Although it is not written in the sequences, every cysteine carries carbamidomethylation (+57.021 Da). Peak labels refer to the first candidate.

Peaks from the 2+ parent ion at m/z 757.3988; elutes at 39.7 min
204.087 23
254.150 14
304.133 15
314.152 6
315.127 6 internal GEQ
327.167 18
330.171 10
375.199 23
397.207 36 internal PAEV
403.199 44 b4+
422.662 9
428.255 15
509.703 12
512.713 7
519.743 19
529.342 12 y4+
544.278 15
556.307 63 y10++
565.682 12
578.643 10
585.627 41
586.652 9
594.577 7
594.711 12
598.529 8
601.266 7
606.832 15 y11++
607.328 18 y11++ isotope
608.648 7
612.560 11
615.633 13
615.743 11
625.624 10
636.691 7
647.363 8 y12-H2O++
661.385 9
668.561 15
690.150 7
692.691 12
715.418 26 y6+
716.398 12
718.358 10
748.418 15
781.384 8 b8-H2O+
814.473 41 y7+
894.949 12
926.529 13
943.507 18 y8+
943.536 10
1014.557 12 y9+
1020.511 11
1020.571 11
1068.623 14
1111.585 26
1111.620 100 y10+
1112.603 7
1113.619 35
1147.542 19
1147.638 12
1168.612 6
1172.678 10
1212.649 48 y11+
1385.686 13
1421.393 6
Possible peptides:
1) AMVTPAEVGEQLLR 0.99
Cleavages seen: 7 of 13 | Termini: one end was not made by the enzyme | Order not fixed by the main ion series: A1-V3, G9-E10, Q11-R14

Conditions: Species: Nicotiana benthamiana. Conditions of this sample: material: leaf; treatment: TurboID-EYFP-p14 (bait); extract: streptavidin enrichment of biotinylated proteins; dose: 200 µM biotin; time: 40 h post-infiltration plus 6 h biotin; method: timsTOF Pro 2, DDA. Proteins were subjected to digestion with trypsin.